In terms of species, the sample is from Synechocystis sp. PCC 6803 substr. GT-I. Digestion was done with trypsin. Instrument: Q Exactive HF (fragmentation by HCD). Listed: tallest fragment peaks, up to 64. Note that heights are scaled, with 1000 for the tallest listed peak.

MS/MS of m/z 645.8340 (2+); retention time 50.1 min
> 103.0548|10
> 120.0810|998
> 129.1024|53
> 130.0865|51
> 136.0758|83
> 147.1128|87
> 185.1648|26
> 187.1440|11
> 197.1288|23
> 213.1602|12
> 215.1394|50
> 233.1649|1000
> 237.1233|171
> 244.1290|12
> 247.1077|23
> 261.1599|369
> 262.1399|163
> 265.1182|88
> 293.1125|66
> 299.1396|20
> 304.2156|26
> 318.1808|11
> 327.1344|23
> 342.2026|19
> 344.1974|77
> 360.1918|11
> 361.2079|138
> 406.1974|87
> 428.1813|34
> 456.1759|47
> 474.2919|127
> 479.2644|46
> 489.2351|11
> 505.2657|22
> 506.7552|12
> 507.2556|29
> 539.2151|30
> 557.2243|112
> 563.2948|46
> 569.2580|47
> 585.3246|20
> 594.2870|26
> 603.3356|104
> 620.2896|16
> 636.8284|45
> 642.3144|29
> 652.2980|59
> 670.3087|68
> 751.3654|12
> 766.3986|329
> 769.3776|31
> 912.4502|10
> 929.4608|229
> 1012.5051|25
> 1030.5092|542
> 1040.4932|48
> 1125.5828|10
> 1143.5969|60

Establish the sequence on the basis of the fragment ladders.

Precursor: m/z 645.8340; charge: 2+; neutral mass: 1289.653 Da.

The y ladder begins at 19.018 (water plus a proton) and is read from the C-terminus:
y1 147.1128: +128.0950 = K
y2 262.1399: +115.0271 = D
y3 361.2079: +99.0680 = V
y4 474.2919: +113.0840 = L/I
y5 603.3356: +129.0437 = E
y6 766.3986: +163.0630 = Y
y7 929.4608: +163.0622 = Y
y8 1030.5092: +101.0484 = T
y9 1143.5969: +113.0877 = L/I
Last y ion to whole peptide (MH+): 147.06 = F

This spectrum was matched to FLTYYELVDK, which has a computed mass of 1289.654 Da. The steps do not tell L from I, so the letters chosen there are not shown by the ladders.

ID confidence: almost certain, 99%
Ion assignments: 147.1128 = y1, 262.1399 = y2, 361.2079 = y3, 474.2919 = y4, 603.3356 = y5, 766.3986 = y6, 929.4608 = y7, 1030.5092 = y8, 1143.5969 = y9, 261.1599 = b2, 129.1024 = y1-H2O, 130.0865 = y1-NH3, 244.1290 = y2-H2O, 585.3246 = y5-H2O, 1012.5051 = y8-H2O, 506.7552 = y8-H2O^2, 1125.5828 = y9-H2O, 563.2948 = y9-H2O^2, 344.1974 = b3-H2O, 507.2556 = b4-H2O, 912.4502 = b7-H2O, 233.1649 = a2, 636.8284 = precursor-H2O^2, 185.1648 = internal LV-CO, 187.1440 = internal LT-CO, 197.1288 = internal LT-H2O, 213.1602 = internal LV, 215.1394 = internal LT, 237.1233 = internal TY-CO, 247.1077 = internal TY-H2O, 265.1182 = internal TY, 293.1125 = internal YE, 299.1396 = internal YY-CO, 327.1344 = internal YY, 342.2026 = internal ELV, 406.1974 = internal YEL, 428.1813 = internal TYY, 456.1759 = internal YYE, 505.2657 = internal YELV, 557.2243 = internal TYYE, 569.2580 = internal YYEL, 120.0810 = immonium F, 136.0758 = immonium Y